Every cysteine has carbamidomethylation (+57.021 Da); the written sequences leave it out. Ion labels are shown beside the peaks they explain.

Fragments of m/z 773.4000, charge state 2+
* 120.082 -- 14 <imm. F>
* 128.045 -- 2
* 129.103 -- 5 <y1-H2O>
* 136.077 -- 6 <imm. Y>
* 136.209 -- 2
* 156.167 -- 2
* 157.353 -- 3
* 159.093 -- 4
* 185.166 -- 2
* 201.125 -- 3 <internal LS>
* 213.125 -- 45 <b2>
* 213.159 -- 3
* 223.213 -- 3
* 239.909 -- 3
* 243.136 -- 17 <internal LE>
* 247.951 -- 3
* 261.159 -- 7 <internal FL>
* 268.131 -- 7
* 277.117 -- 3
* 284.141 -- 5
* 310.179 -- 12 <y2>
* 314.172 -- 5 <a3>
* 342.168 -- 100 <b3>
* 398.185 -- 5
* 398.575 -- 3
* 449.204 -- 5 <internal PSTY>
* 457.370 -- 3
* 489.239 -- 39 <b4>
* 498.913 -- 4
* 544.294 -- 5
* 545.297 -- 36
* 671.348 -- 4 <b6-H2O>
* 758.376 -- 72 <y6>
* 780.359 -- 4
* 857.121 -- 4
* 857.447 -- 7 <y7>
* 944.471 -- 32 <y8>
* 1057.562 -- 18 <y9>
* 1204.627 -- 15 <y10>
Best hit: (ac)-GLEFLSVPSTYYK
Probability correct: 0.99
Mods: acetylation on the N-terminus
Backbone bonds with an ion: 7 of 12
Species: Homo sapiens
Order not shown by the fragments: G1-L2, P8-Y11, Y12-K13

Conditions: Sampled organism(s): Homo sapiens. Proteolysis was carried out with trypsin. For these spectra the fragmentation method was HCD.